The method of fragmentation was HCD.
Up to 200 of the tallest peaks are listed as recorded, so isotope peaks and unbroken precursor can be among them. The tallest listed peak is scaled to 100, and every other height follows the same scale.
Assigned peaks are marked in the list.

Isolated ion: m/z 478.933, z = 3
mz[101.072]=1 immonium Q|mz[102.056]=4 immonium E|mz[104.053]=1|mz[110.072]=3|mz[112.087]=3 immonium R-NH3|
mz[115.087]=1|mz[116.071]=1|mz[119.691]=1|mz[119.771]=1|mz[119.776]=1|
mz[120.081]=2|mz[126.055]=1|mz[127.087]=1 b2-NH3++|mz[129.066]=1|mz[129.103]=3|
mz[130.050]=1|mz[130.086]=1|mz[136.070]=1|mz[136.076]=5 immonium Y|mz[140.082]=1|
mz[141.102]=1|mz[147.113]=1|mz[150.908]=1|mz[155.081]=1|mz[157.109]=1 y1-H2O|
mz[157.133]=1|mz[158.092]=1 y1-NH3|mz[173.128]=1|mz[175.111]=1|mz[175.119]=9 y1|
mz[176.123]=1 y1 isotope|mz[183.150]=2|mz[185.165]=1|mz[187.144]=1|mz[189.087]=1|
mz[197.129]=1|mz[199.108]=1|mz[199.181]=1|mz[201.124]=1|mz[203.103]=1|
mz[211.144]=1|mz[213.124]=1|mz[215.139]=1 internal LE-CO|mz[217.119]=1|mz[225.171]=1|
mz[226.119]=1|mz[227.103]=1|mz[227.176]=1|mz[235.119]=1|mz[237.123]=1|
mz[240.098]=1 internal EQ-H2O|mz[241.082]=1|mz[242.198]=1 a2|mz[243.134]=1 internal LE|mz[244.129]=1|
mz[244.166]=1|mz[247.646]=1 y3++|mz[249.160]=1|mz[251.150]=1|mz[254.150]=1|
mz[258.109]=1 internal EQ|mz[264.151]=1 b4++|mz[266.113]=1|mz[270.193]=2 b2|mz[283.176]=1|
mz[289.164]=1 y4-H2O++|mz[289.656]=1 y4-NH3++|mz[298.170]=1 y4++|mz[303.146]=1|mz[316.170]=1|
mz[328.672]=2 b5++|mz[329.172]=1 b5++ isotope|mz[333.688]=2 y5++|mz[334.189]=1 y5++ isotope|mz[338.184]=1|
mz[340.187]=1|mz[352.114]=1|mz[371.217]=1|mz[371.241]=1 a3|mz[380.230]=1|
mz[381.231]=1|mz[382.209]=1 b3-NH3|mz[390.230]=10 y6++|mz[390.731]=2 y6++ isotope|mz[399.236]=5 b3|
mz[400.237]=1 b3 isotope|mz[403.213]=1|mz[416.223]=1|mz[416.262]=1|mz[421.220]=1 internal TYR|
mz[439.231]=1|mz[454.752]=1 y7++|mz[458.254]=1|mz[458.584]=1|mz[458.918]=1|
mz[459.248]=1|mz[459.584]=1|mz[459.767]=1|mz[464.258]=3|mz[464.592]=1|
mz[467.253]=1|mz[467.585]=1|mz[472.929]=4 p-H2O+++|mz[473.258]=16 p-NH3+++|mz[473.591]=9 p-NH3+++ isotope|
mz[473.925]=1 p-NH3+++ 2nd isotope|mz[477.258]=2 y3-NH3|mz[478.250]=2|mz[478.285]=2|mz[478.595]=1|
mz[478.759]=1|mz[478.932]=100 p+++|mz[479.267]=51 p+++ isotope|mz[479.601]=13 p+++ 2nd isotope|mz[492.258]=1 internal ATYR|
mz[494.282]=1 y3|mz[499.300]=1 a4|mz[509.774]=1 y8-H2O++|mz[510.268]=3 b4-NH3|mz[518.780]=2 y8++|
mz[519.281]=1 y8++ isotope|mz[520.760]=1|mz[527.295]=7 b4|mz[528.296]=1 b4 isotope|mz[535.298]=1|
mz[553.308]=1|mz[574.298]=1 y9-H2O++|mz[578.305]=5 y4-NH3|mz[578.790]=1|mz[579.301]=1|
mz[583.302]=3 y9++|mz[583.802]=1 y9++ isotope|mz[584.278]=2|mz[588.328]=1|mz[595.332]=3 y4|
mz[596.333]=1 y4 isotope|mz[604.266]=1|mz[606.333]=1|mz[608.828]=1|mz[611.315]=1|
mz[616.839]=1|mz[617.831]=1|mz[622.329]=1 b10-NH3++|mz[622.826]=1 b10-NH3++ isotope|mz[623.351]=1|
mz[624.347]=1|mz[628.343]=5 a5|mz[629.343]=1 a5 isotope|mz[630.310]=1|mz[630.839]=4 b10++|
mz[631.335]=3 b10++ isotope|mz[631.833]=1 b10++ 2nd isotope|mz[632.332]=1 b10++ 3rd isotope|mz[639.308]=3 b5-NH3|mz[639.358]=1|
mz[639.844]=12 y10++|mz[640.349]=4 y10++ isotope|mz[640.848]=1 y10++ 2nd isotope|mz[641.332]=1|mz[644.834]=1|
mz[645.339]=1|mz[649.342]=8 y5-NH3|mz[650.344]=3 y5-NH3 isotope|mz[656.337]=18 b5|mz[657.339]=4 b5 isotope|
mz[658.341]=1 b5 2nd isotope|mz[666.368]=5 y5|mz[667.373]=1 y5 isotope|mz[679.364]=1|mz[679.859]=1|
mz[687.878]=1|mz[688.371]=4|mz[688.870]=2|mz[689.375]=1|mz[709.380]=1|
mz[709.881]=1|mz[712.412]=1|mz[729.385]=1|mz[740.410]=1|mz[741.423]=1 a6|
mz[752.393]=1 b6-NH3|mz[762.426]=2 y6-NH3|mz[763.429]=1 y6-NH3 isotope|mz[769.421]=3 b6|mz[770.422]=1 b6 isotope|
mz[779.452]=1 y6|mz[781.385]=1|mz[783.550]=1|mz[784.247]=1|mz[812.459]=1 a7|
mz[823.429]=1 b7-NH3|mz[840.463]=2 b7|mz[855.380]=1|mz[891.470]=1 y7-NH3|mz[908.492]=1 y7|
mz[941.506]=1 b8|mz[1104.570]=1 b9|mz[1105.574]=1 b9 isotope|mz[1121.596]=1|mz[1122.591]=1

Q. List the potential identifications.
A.
1) RLEQEIATYRR, probability 99%

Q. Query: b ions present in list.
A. b2, b3, b4, b5, b6, b7, b8, b9 and b10.